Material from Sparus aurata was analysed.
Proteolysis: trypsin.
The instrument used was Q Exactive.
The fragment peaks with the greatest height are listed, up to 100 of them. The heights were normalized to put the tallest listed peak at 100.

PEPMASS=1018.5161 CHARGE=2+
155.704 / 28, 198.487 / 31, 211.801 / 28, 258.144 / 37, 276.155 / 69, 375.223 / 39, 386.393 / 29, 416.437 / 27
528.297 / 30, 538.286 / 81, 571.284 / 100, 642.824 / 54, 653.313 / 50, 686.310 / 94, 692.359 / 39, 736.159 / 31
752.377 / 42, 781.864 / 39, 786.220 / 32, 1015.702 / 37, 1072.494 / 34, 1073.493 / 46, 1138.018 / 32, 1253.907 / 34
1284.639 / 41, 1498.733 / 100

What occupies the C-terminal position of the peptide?
Lysine, K.

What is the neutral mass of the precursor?
A neutral mass of 2035.018 Da follows from (m/z − 1.00728) × 2.

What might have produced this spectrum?
1. LRGEDDKEELVVDYVEK 0.99

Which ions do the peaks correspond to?
276.16 = y2, 375.22 = y3, 538.29 = y4, 653.31 = y5, 752.38 = y6, 571.28 = b5, 686.31 = b6, 1072.49 = b9, 1284.64 = b11, 642.82 = b11 2+, 692.36 = b12 2+, 1498.73 = b13, 258.14 = y2-H2O, 1073.49 = b9 isotope

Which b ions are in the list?
b5, b6, b9, b11, b12 and b13.